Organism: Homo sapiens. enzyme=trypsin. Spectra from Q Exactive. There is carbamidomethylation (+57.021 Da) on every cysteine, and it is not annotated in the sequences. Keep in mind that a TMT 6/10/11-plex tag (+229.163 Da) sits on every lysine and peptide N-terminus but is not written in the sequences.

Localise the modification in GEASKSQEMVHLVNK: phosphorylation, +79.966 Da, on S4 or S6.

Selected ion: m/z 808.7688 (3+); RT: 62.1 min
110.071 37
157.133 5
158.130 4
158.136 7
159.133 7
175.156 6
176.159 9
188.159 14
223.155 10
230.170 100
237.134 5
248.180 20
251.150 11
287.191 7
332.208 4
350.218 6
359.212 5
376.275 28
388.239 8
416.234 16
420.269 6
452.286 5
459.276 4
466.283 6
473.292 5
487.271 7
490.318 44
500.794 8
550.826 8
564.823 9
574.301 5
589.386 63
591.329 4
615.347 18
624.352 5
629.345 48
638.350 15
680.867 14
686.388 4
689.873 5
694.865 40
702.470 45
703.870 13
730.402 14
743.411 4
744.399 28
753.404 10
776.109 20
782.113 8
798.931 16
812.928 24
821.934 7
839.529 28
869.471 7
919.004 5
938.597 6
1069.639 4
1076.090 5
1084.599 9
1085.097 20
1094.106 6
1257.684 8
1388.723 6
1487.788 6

The assignment to S6 agrees with b5^2 at 466.283 and b4 at 574.301, while the assignment to S4 does not. GEASKS(ph)QEMVHLVNK, modified at S6.

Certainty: 98%
Labelled peaks:
- 110.071: imm(H)
- 223.155: int(HL-28)
- 230.170: intact tag
- 237.134: int(VH)
- 251.150: int(HL)
- 287.191: b1
- 350.218: int(VHL)
- 376.275: y1
- 388.239: a2
- 416.234: b2
- 420.269: y5^2
- 459.276: a3
- 466.283: b5^2
- 473.292: y2-17
- 487.271: b3
- 490.318: y2
- 500.794: b6-98^2
- 564.823: b7-98^2
- 574.301: b4
- 589.386: y3
- 591.329: y8-17^2
- 629.345: b8-98^2
- 694.865: b9-98^2
- 702.470: y4
- 744.399: b10-98^2
- 776.109: prec-98^3
- 812.928: b11-98^2
- 839.529: y5
- 869.471: b12-98^2
- 919.004: b13-98^2
- 938.597: y6
- 1069.639: y7
- 1257.684: b8-98
- 1388.723: b9-98
- 1487.788: b10-98